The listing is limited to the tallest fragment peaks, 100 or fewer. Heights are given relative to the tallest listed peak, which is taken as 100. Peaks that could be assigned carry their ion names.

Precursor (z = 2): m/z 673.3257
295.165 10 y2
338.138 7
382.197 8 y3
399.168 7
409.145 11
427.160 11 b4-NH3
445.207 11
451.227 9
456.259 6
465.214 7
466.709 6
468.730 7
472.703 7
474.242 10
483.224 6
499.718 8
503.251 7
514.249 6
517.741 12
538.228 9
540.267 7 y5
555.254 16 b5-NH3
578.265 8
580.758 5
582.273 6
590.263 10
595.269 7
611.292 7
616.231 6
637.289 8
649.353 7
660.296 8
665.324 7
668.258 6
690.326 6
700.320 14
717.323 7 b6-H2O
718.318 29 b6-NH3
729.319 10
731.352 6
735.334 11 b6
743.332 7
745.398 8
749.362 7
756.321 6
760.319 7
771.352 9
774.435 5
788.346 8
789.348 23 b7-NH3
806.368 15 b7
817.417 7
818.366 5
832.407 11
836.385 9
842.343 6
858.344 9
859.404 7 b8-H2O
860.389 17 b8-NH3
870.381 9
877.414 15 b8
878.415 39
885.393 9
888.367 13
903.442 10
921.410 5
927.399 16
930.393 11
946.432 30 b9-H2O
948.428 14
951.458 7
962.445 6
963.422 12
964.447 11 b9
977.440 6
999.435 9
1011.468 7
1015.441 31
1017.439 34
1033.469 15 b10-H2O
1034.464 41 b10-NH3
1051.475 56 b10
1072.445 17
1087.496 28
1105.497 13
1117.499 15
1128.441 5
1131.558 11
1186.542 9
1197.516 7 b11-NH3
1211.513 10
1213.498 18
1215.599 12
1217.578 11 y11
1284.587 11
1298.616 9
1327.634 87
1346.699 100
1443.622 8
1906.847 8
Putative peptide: QSNNKYAASSYL
Confidence in the match: 0.99
Calculated mass: 1344.6310 Da
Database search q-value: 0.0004

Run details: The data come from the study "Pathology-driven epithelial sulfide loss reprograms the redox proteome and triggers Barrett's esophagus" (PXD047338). The sample originates from Homo sapiens. Sample conditions: material: esophageal biopsy. Protease: trypsin. The spectra were recorded on timsTOF Pro 2.